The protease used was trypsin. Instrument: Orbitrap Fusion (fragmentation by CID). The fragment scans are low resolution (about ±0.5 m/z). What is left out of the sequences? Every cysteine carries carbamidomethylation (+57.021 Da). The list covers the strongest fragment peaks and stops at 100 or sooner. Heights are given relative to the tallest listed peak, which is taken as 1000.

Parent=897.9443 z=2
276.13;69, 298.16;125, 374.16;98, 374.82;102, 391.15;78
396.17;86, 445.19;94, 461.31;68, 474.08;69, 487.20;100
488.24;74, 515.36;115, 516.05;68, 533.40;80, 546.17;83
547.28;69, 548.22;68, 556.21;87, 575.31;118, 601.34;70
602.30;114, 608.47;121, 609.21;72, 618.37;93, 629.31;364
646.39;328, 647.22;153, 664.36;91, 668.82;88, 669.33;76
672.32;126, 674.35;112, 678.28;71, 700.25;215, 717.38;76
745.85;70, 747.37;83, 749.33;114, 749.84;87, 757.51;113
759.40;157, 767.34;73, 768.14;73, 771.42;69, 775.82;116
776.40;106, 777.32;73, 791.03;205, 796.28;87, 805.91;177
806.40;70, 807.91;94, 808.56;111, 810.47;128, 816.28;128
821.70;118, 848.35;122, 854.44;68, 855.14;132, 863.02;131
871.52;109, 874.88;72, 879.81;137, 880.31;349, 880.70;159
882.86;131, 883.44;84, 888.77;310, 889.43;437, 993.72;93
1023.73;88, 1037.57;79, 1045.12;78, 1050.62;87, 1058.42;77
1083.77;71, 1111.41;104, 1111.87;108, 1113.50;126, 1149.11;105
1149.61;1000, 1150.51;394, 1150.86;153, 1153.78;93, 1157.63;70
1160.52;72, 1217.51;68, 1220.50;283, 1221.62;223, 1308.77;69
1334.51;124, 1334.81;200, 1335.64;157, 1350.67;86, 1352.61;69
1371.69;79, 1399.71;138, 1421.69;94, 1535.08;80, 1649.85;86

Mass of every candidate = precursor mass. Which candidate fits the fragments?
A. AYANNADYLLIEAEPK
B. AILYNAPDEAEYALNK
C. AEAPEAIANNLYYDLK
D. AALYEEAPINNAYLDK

Answer: B

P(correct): 0.99
Fragment assignments: 298.16 = b(3), 374.16 = y(3), 445.19 = y(4), 461.31 = b(4), 575.31 = b(5), 608.47 = y(5), 618.37 = a(6), 629.31 = b(6)-17, 646.39 = b(6), 647.22 = b(6) isotope, 749.33 = y(13)^2, 805.91 = y(14)^2, 808.56 = y(7), 888.77 = p-18^2, 1058.42 = b(10), 1149.61 = y(10), 1150.51 = y(10) isotope, 1220.50 = y(11), 1221.62 = y(11) isotope, 1334.81 = y(12), 1335.64 = y(12) isotope, 1350.67 = b(12), 1421.69 = b(13)